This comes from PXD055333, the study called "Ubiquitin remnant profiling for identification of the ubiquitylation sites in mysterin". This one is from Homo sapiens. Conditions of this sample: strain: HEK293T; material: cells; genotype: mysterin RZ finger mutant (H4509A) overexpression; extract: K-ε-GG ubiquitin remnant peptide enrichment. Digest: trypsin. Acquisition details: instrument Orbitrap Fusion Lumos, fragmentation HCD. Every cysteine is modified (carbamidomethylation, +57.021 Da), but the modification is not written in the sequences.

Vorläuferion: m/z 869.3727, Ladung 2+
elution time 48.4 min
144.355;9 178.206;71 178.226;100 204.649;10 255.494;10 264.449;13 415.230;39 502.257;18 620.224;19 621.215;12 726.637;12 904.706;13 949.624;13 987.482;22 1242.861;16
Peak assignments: 415.230 y4 | 502.257 y5 | 620.224 b5 | 987.482 y8
Call: [Gln->pyro-Glu]-QYTEDMDQK[GG]SPGNK
Reliability: highly likely, 90%
Calculated mass: 1736.7312 Da
Precursor mass error: -0.2 ppm
Explained intensity: 26%
Source protein: GATOR2 complex protein MIOS (MIOS, Q9NXC5)
Species: Homo sapiens
Residues the ladder does not order: Q1-D5, D7-K9, P11-K14